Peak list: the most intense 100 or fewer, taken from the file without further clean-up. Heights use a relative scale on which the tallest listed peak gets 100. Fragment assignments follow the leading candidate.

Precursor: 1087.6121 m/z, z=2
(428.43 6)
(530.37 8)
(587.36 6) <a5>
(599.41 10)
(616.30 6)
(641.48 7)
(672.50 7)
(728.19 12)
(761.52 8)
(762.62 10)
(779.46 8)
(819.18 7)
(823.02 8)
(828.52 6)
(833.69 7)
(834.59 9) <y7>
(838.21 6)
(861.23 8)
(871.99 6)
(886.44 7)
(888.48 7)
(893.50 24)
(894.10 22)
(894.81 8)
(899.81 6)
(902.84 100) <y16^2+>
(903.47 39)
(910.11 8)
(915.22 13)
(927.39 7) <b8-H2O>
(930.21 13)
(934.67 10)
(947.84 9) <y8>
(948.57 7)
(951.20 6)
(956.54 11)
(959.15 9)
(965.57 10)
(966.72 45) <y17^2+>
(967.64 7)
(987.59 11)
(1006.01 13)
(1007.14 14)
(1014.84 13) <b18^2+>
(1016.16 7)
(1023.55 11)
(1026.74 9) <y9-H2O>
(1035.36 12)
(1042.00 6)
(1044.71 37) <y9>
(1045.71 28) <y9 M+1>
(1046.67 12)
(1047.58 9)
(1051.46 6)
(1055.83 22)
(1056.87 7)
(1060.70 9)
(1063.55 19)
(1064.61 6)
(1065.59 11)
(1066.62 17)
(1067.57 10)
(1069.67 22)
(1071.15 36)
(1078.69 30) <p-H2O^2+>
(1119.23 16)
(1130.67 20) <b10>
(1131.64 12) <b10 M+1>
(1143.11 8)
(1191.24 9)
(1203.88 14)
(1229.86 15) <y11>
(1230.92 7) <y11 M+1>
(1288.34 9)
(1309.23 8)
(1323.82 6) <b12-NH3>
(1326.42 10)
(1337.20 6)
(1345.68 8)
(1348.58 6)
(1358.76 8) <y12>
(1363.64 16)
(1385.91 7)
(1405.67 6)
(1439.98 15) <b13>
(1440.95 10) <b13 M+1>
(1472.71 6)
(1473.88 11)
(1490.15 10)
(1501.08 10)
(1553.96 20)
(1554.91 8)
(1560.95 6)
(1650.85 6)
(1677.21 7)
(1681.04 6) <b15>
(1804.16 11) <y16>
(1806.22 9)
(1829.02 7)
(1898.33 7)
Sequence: LEKPFSNEGKPLVIQFTVK (99%)
Molecular formula: C102H164N24O28; Calculated monoisotopic mass: 2173.2147 Da; Error: -2.3 ppm; Intensity explained: 33%; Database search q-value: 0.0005; Precursor neutral mass: 2173.210 Da

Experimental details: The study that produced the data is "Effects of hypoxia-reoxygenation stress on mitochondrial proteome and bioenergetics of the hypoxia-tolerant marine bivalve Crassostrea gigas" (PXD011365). The sample is from Magallana gigas. The protease used was trypsin. Fragment masses are of low resolution, good to about 0.5 m/z.